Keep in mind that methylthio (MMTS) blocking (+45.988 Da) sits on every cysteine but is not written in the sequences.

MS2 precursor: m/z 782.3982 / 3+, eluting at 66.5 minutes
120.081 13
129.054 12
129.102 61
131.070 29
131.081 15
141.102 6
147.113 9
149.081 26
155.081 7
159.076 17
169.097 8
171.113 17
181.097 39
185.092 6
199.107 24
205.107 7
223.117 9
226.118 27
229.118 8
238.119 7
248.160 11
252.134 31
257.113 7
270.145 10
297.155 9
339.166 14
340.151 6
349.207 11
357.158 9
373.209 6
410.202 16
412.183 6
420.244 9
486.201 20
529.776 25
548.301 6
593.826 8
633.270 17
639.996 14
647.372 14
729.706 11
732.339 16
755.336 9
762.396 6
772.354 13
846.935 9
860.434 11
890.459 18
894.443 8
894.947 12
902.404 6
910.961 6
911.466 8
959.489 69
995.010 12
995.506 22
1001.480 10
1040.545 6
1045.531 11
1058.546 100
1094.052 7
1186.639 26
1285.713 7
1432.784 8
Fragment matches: 147.11 y1 +K, 248.16 y2 +T, 349.21 y3 +T, 420.24 y4 +A, 548.30 y5 +Q, 647.37 y6 +V, 762.40 y7 +D, 890.46 y9 +GA, 1058.55 y11 +PA, 529.78 y11^2, 1186.64 y12 +K, 593.83 y12^2, 1285.71 y13 +V, 1432.78 y14 +F, 846.94 y16^2 +ME, 910.96 y17^2 +Q, 959.49 y18^2 +P, 995.01 y19^2 +A, 1045.53 y20^2 +T, 1094.05 y21^2 +P, 729.71 y21^3, 159.08 b2 +AS, 129.10 y1-H2O, 1040.55 y11-H2O, 238.12 b3-H2O, 339.17 b4-H2O, 410.20 b5-H2O, 131.08 a2, 141.10 int(AP-CO), 169.10 int(AP), 171.11 int(PT-CO), 181.10 int(PT-H2O), 185.09 int(SP), 199.11 int(PT), 226.12 int(PQ), 252.13 int(PTA-H2O), 270.15 int(PTA), 297.16 int(APQ), 357.16 int(PQM), 412.18 int(PAGAD), 486.20 int(PQME), 633.27 int(PQMEF), 732.34 int(PQMEFV), 120.08 immonium F, 911.47 y17^2 isotope, 995.51 y19^2 isotope
Rank 1: ASPTAPQMEFVKPAGADVQATTK (near certain, 99%)
Mods: none; Calculated monoisotopic mass: 2344.1733 Da; Bonds covered: 18 of 22; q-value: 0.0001; Stretches of unproven order: A1-S2, M8-E9, P13-A14, G15-A16

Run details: The biological source of the sample is Marchantia polymorpha. Enzyme: trypsin. Which instrument and fragmentation? Orbitrap Exploris 480 and HCD.